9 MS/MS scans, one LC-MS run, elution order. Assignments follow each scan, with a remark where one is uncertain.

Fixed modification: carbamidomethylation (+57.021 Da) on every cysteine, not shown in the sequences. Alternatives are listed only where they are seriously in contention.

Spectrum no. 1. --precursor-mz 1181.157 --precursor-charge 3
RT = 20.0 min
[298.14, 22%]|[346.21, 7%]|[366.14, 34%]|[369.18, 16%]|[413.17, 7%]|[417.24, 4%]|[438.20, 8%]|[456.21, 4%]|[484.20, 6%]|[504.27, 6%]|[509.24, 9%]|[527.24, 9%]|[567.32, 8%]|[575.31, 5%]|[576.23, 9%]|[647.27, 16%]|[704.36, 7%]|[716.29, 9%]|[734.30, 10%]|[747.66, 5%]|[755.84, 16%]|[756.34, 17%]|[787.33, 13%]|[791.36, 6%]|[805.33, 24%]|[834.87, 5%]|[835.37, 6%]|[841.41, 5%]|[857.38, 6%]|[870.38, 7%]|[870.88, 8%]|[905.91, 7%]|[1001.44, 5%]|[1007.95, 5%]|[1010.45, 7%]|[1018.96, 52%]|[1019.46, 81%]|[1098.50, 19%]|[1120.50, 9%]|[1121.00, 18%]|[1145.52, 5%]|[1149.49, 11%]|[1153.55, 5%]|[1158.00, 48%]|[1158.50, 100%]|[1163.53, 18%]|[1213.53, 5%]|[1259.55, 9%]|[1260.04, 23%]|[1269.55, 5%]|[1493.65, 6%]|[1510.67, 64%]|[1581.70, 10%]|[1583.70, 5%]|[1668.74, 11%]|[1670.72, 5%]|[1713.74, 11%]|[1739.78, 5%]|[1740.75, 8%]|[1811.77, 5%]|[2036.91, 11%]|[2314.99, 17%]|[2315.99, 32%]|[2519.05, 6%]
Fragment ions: nothing assigned
Best hit: none found

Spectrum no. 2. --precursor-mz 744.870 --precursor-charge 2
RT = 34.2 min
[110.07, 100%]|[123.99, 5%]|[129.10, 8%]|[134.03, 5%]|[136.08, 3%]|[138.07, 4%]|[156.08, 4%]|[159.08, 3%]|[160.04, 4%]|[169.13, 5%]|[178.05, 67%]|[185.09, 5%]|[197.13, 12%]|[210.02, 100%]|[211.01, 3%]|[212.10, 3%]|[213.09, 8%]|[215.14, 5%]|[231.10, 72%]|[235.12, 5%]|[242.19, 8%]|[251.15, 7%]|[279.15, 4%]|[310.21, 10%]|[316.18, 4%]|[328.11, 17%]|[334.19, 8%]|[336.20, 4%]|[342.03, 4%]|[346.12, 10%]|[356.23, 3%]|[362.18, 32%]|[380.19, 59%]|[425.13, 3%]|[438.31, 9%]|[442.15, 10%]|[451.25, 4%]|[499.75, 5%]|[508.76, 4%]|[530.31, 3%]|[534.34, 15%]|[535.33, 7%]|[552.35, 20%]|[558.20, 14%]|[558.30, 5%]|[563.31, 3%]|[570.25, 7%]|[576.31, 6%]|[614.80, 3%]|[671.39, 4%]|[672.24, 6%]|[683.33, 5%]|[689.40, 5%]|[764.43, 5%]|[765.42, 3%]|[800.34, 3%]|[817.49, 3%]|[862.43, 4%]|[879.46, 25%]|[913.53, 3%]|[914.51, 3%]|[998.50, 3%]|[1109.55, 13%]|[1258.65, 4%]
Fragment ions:
- 231.10: y2
- 346.12: y3
- 558.20: y5
- 672.24: y6
- 800.34: y7
- 1109.55: y10
- 380.19: b3
- 576.31: b5
- 689.40: b6
- 817.49: b7
- 1258.65: b11
- 213.09: y2-H2O
- 328.11: y3-H2O
- 614.80: y11-H2O^2+
- 362.18: b3-H2O
- 558.30: b5-H2O
- 671.39: b6-H2O
- 913.53: b8-H2O
- 914.51: b8-NH3
- 563.31: b10-H2O^2+
- 215.14: a2
- 169.13: int PV-CO
- 197.13: int PV
- 212.10: int NP
- 235.12: int HP
- 242.19: int LK
- 251.15: int LH
- 310.21: int PVL
- 334.19: int HPV
- 356.23: int LKN
- 438.31: int PVLK
- 442.15: int NPDD
- 552.35: int PVLKN
- 110.07: immonium H
Best hit: ELHPVLKNPDDPD
Match confidence: 99%
Also possible: none
PTMs: none | Monoisotopic mass: 1487.7256 Da | Bond coverage: 7 of 12 | Source protein: Filaggrin-2 (FLG2, Q5D862) | Stretches of unproven order: E1-H3, P4-V5, P9-D10, P12-D13

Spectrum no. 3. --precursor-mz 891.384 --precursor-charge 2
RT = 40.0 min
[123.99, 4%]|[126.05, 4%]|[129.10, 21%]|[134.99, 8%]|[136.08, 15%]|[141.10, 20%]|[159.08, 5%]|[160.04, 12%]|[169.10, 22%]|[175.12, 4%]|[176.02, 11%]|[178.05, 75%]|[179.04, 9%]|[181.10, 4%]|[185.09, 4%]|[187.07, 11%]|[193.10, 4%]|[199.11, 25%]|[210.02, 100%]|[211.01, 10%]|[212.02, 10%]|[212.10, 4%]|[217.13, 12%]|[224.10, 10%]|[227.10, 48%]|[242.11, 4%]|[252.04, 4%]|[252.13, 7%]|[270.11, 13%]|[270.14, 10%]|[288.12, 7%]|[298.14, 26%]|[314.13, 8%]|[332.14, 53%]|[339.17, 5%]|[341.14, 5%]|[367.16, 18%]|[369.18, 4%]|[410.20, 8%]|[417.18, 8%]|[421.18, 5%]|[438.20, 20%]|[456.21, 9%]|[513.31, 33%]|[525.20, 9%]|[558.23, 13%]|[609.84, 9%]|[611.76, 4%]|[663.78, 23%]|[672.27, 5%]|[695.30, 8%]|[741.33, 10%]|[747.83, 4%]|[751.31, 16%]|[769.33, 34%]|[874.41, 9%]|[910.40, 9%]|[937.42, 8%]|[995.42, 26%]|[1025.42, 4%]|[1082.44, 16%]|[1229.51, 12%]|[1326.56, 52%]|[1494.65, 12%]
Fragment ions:
- 332.14: y3
- 558.23: y5
- 695.30: y6
- 910.40: y8
- 1025.42: y9
- 1082.44: y10
- 1229.51: y11
- 1326.56: y12
- 663.78: y12^2+
- 1494.65: y14
- 747.83: y14^2+
- 187.07: b2
- 288.12: b3
- 456.21: b5
- 314.13: y3-H2O
- 270.11: b3-H2O
- 367.16: b4-H2O
- 438.20: b5-H2O
- 159.08: a2
- 252.13: int TPA-H2O
- 270.14: int TPA
- 417.18: int PFGD
Best hit: EGTPAPFGDQSHPEPES
Match confidence: 99%
Also possible: none
PTMs: none | Monoisotopic mass: 1780.7540 Da | Bond coverage: 10 of 16 | Source protein: Extracellular matrix protein 1 (ECM1, Q16610) | Stretches of unproven order: E1-G2, P4-A5, Q10-S11, P13-E14, P15-S17

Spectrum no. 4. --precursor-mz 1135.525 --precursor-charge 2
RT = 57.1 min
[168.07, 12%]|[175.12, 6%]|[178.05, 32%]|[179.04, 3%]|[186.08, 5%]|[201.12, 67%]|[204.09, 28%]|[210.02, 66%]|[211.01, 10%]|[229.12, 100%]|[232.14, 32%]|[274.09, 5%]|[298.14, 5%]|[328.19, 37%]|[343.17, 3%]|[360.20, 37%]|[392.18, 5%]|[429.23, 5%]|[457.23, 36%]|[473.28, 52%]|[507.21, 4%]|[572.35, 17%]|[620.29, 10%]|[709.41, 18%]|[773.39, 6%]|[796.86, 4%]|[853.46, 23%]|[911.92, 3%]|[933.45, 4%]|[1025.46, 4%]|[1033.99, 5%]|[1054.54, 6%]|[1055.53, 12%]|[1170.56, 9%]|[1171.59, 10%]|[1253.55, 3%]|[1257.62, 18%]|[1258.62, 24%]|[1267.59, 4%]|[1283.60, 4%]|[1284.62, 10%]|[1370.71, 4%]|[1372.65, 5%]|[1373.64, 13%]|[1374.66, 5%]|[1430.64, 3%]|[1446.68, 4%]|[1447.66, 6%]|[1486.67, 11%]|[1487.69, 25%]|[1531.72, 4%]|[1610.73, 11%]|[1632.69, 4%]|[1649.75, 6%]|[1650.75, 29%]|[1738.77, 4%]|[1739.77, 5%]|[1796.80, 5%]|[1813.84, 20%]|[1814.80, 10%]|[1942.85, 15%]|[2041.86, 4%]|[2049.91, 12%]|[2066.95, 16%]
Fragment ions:
- 1171.59: y11
- 1258.62: y12
- 1373.64: y13
- 1487.69: y14
- 1650.75: y15
- 1813.84: y16
- 1942.85: y17
- 229.12: b2
- 328.19: b3
- 457.23: b4
- 620.29: b5
- 1796.80: y16-NH3
- 201.12: a2
- 429.23: a4
- 392.18: int VEY
Best hit: DIVEYYNDSNGSHVLQGRFG
Match confidence: 90%
Also possible: none
PTMs: none | Monoisotopic mass: 2269.0400 Da | Bond coverage: 8 of 19 | Source protein: Zinc-alpha-2-glycoprotein (AZGP1, P25311) | Stretches of unproven order: D1-I2, N10-G20

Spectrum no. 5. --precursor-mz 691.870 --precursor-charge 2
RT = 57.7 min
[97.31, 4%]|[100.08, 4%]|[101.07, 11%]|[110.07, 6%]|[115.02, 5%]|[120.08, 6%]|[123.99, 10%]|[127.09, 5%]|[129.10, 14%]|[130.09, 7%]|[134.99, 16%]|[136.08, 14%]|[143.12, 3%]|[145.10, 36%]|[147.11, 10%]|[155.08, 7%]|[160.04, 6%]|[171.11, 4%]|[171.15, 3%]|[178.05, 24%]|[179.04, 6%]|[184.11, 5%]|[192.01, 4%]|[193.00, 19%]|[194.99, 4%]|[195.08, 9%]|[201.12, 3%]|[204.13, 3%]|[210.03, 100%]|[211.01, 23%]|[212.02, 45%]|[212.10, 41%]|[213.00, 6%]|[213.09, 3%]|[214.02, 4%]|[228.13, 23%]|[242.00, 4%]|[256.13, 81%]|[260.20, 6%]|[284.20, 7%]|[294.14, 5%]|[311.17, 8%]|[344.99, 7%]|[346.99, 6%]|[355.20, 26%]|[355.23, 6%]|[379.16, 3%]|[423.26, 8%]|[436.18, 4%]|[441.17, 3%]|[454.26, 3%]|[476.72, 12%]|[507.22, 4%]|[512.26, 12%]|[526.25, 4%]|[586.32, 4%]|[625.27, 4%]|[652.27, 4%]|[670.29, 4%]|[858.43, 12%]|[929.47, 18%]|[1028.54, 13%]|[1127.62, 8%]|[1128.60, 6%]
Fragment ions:
- 147.11: y1
- 260.20: y2
- 423.26: y3
- 586.32: y4
- 858.43: y7
- 929.47: y8
- 1028.54: y9
- 256.13: b2
- 355.20: b3
- 454.26: b4
- 129.10: y1-H2O
- 130.09: y1-NH3
- 100.08: a1
- 228.13: a2
- 379.16: int TNY
- 436.18: int GTNY
- 441.17: int NYY
- 101.07: immonium Q
- 136.08: immonium Y
Best hit: [Delta:H(2)C(2)]-TQVVAGTNYYIK
Match confidence: 85%
Also possible: none
PTMs: an acetaldehyde adduct on the N-terminus | Monoisotopic mass: 1381.7242 Da | Bond coverage: 8 of 11 | Source protein: Cystatin-A (CSTA, P01040) | Stretches of unproven order: T1-Q2, G6-N8

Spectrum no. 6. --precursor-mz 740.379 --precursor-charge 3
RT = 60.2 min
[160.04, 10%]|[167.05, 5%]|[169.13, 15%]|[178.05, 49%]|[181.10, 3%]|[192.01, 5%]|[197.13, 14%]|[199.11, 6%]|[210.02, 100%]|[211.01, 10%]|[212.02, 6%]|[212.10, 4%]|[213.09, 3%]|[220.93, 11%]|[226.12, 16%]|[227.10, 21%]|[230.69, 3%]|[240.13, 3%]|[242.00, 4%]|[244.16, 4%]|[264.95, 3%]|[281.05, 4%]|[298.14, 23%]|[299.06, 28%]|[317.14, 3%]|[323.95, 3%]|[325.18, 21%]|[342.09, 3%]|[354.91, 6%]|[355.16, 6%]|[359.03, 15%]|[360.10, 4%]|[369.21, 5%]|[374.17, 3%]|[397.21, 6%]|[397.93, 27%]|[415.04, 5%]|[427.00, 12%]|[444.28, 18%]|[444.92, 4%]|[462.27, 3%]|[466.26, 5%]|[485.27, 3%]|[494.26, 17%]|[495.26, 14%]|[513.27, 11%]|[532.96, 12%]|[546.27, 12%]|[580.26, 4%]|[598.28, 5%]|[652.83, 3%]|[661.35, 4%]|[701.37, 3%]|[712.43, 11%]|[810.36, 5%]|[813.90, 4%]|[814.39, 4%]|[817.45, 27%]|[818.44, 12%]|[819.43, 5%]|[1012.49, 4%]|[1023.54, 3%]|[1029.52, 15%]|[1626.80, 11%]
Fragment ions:
- 444.28: y4
- 817.45: y7
- 1029.52: y9
- 1626.80: y14
- 813.90: y14^2+
- 197.13: b2
- 494.26: b5
- 819.43: b8
- 1012.49: y9-NH3
- 169.13: a2
- 466.26: a5
Best hit: VPPEAVPEQKDPDPEFPTVK
Match confidence: 90%
Also possible: none
PTMs: none | Monoisotopic mass: 2218.1158 Da | Bond coverage: 7 of 19 | Source protein: Phosphopentomutase (PGM2, Q96G03) | Stretches of unproven order: V1-P2, P3-A5, P7-E8, Q9-D11, P12-D13, P14-F16, P17-K20

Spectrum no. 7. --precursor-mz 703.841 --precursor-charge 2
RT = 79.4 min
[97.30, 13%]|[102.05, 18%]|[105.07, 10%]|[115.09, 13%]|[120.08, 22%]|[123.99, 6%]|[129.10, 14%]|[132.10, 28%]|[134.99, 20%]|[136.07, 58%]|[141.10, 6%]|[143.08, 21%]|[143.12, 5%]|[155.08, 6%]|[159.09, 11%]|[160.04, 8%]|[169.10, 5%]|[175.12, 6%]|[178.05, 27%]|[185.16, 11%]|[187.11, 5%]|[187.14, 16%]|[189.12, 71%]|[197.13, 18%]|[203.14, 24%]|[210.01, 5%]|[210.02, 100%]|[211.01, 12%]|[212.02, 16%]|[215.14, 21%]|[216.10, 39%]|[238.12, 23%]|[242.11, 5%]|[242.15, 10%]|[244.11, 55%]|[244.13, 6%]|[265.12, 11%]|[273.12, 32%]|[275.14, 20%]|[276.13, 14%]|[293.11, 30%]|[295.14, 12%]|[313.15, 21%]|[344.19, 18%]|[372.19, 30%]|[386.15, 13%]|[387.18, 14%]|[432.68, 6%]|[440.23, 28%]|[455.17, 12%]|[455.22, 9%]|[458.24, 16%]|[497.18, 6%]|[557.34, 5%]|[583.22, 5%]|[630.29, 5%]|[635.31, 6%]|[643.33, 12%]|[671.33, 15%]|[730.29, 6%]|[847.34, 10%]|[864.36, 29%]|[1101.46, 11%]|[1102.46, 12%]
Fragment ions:
- 189.12: y2
- 216.10: b2
- 273.12: b3
- 372.19: b4
- 864.36: b8
- 847.34: b8-NH3
- 1101.46: b11-H2O
- 1102.46: b11-NH3
- 344.19: a4
- 313.15: int GPAS
- 386.15: int CGPA
- 120.08: immonium F
Best hit: SQGVFQCGPASVIG
Match confidence: 85%
Also possible: none
PTMs: only the fixed ones | Monoisotopic mass: 1405.6660 Da | Bond coverage: 5 of 13 | Source protein: Protein-glutamine gamma-glutamyltransferase E (TGM3, Q08188) | Stretches of unproven order: S1-Q2, F5-G8, P9-V12, I13-G14

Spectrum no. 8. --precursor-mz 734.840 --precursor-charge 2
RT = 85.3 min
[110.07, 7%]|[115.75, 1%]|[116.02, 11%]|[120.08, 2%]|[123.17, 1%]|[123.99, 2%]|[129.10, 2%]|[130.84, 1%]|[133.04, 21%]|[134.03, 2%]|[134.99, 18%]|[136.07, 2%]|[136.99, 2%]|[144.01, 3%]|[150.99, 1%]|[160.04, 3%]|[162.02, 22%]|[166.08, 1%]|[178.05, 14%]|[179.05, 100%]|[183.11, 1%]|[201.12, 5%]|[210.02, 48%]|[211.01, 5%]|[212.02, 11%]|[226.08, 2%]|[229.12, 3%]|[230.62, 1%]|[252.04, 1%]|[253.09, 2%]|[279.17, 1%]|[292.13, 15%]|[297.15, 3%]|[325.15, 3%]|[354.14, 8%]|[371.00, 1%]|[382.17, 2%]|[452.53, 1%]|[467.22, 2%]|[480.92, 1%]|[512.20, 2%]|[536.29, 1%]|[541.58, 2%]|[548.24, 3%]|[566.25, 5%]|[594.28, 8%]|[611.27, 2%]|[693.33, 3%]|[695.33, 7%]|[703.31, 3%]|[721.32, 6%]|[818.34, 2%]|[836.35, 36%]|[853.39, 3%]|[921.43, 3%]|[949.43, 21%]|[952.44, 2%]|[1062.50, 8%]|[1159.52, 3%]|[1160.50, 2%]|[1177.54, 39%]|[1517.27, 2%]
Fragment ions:
- 179.05: y1
- 292.13: y2
- 548.24: y4
- 1177.54: b10
- 1159.52: b10-H2O
- 1160.50: b10-NH3
- 120.08: immonium F
- 133.04: immonium C(cam)
Best hit: AMFQCGLLQQLC
Match confidence: 40%
Also possible: none

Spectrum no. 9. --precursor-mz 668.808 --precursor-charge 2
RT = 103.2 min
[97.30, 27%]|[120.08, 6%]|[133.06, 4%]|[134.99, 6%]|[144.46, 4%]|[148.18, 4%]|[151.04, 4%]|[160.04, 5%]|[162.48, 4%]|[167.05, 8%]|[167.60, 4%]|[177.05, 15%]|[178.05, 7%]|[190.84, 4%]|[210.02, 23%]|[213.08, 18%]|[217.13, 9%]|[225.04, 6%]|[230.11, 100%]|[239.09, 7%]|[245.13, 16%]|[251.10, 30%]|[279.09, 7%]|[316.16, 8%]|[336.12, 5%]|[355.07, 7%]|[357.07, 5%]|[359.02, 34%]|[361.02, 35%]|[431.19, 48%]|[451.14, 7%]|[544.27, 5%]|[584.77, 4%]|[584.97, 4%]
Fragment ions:
- 133.06: y1
- 230.11: y2
- 279.09: b2
- 336.12: b3
- 451.14: b4
- 213.08: y2-NH3
- 251.10: a2
- 316.16: int PFA
- 431.19: int PFAD
- 544.27: int PFADI
- 120.08: immonium F
Best hit: DYGDLPFADIPN
Match confidence: 70%
Also possible: none

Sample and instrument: The sample was prepared from Homo sapiens. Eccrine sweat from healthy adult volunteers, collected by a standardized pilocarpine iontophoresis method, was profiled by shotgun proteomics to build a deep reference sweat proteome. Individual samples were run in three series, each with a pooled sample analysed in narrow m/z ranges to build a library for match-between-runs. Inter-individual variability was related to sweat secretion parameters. The sample: run type: pooled QC. Digestion was done with trypsin. Acquisition: HCD on Q Exactive Plus.